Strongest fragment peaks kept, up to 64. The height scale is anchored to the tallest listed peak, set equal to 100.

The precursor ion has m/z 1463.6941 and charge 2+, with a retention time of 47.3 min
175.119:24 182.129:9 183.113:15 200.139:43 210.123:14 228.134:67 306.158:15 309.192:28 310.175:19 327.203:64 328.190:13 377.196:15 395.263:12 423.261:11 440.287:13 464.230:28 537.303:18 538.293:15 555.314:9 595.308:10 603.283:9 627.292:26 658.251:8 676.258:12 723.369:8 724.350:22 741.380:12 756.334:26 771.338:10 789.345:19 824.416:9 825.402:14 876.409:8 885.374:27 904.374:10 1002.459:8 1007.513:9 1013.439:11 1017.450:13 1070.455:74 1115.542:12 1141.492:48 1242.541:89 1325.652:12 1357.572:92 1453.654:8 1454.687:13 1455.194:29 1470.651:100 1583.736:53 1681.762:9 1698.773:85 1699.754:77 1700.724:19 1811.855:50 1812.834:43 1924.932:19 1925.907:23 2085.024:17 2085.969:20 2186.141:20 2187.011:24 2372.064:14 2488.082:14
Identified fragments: y1 at 175.12; a2 at 200.14; b2-18 at 210.12; b2 at 228.13; y2 at 306.16; b3-18 at 309.19; b3-17 at 310.18; b3 at 327.20; internal VID at 328.19; y3 at 377.20; b4-17 at 423.26; b4 at 440.29; y4 at 464.23; b5-18 at 537.30; b5-17 at 538.29; b5 at 555.31; b6-17 at 595.31; y5 at 627.29; b7-18 at 723.37; b7-17 at 724.35; b7 at 741.38; y6 at 756.33; b8-18 at 824.42; b8-17 at 825.40; y7 at 885.37; b9 at 1002.46; y8 at 1013.44; y9 at 1070.46; b10 at 1115.54; y10 at 1141.49; y11 at 1242.54; b12-18 at 1325.65; y12 at 1357.57; p-18^2+ at 1454.69; p-17^2+ at 1455.19; y13 at 1470.65; y14 at 1583.74; y15 at 1698.77; y16 at 1811.86; y17 at 1924.93; y21 at 2372.06
Potential peptides:
1. QVVIDGETC(+57.02)LLDILDTAGQEEYSAMR | very strong, 99%
PTMs: carbamidomethylation on C9; Explained intensity: 76%; Bonds covered: 22 of 25; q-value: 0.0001

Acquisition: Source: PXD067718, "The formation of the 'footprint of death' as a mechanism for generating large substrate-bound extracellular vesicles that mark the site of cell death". Derived from Homo sapiens. Sample conditions: strain: A431; treatment: BH3-mimetic cocktail (ABT-737 plus S63845); dose: 2.5 µM ABT-737, 0.5 µM S63845. Proteolytic enzyme: trypsin. For these measurements the instrument was Orbitrap Eclipse and fragmentation was done by HCD.